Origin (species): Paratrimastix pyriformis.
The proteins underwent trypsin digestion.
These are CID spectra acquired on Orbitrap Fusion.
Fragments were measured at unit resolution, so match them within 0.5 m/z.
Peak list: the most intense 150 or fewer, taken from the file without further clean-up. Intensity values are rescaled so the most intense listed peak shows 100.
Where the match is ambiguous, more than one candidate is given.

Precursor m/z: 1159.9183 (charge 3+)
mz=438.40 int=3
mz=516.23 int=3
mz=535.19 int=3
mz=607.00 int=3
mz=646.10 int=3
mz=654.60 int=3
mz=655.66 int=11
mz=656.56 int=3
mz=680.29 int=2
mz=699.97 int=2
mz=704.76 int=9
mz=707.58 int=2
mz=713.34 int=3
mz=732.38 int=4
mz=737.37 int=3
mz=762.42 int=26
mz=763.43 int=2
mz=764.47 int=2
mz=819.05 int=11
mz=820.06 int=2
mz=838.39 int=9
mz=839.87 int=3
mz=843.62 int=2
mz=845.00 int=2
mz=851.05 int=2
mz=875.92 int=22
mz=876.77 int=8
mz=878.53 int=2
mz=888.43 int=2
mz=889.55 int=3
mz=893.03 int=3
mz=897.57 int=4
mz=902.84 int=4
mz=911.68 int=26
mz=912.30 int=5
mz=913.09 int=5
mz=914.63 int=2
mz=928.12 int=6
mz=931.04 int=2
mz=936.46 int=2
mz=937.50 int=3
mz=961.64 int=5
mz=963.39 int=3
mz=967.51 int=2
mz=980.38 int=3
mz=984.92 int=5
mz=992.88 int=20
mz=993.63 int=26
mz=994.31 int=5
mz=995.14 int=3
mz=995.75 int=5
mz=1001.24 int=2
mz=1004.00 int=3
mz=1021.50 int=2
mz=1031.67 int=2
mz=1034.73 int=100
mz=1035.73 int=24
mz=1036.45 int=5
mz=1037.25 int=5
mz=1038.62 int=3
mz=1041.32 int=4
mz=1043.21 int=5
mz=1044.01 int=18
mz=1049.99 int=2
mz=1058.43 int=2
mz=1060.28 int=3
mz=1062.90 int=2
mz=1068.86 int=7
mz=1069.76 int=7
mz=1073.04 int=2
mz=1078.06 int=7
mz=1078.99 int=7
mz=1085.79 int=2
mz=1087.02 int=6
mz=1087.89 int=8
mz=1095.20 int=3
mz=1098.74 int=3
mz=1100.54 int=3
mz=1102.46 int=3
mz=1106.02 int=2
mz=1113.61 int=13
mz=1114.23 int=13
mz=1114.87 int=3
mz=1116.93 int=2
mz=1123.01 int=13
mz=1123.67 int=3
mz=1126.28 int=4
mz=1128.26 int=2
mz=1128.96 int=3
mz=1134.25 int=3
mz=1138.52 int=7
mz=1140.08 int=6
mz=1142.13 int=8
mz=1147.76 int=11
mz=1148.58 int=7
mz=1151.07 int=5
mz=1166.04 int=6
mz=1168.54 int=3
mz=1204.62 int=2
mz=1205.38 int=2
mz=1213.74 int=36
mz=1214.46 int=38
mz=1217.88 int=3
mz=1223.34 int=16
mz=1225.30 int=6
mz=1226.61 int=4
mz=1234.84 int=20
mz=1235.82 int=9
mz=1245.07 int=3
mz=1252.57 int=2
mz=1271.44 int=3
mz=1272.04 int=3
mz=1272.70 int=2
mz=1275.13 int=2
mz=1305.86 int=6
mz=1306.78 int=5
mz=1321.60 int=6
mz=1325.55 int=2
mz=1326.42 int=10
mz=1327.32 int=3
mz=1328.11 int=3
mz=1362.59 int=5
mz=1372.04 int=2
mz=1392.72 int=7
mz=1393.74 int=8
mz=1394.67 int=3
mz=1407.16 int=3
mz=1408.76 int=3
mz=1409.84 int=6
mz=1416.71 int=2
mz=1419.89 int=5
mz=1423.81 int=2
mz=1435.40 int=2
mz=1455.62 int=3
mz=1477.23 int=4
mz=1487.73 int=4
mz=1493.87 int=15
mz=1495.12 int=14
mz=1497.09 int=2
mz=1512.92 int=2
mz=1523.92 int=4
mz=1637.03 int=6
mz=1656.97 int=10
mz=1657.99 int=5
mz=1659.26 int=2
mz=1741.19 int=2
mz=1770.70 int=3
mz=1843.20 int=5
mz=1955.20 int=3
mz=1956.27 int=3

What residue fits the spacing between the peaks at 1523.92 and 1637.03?
The two peaks differ by 113.11; this matches leucine or isoleucine (L/I), residue mass 113.08.

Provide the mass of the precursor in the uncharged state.
3476.733 Da, the result of (m/z minus 1.00728) times 3.

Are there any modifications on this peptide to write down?
Yes, this peptide carries a TMT 6/10/11-plex tag on the N-terminus and a TMT 6/10/11-plex tag on K2.

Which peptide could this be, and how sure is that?
1. [TMT6plex]-GK[TMT6plex]EEEYDVDINAYTSASLPVTGFEGATR: 0.99

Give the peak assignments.
838.39 y(8), 1034.73 y(10), 1147.76 y(11), 1234.84 y(12), 1305.86 y(13), 1493.87 y(15), 1656.97 y(16), 1955.20 y(19), 1031.67 b(5), 655.66 b(7)^2, 1523.92 b(9), 762.42 b(9)^2, 1637.03 b(10), 819.05 b(10)^2, 875.92 b(11)^2, 911.68 b(12)^2, 1044.01 b(14)^2, 1123.01 b(16)^2, 1113.61 b(16)-18^2, 1213.74 b(18)-18^2, 1148.58 y(11) 13C, 1235.82 y(12) 13C, 1306.78 y(13) 13C, 1657.99 y(16) 13C, 1956.27 y(19) 13C